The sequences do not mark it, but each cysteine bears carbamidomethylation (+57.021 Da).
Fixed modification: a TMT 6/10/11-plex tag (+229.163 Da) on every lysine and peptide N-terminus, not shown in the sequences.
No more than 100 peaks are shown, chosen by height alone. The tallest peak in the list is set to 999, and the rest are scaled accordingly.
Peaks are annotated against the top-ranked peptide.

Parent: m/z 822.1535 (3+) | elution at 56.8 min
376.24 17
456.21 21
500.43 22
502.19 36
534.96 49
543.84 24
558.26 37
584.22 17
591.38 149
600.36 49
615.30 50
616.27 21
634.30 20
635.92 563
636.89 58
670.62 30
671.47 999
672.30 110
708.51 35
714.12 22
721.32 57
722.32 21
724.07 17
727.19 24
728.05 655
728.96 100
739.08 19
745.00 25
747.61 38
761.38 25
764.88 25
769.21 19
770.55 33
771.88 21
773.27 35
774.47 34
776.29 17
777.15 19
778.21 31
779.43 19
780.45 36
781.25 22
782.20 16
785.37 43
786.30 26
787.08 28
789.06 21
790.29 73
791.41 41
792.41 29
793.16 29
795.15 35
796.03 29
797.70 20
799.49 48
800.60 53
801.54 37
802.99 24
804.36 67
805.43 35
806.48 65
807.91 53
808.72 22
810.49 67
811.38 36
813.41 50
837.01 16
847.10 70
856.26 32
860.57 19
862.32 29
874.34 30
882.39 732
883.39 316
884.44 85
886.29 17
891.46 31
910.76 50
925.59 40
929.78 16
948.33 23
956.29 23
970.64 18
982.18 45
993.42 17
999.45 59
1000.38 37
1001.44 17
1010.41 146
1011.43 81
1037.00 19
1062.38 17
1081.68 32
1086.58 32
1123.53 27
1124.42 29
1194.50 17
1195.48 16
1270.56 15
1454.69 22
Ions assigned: 502.19 [y5], 591.38 [b9-H2O++], 615.30 [y6], 616.27 [y6 isotope], 635.92 [b10++], 671.47 [b11++], 728.05 [b12++], 773.27 [b5], 785.37 [y8], 786.30 [y8 isotope], 882.39 [y9], 883.39 [y9 isotope], 999.45 [b7], 1000.38 [b7 isotope], 1010.41 [y10], 1011.43 [y10 isotope], 1086.58 [b8], 1123.53 [y11], 1454.69 [b12]
Rank 1: TEEAILISLAALQPGLIQAGAR 0.99
Cleavages seen: 10 of 21 | Protein match: 28S rRNA (uridine-N(3))-methyltransferase (SPOUT1, Q5T280)

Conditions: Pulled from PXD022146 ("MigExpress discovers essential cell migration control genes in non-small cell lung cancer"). Species of origin: Homo sapiens. Peptides were generated by digestion with trypsin. Fragmentation: CID; instrument: Orbitrap Fusion Lumos. Fragments were measured at unit resolution, so match them within 0.5 m/z.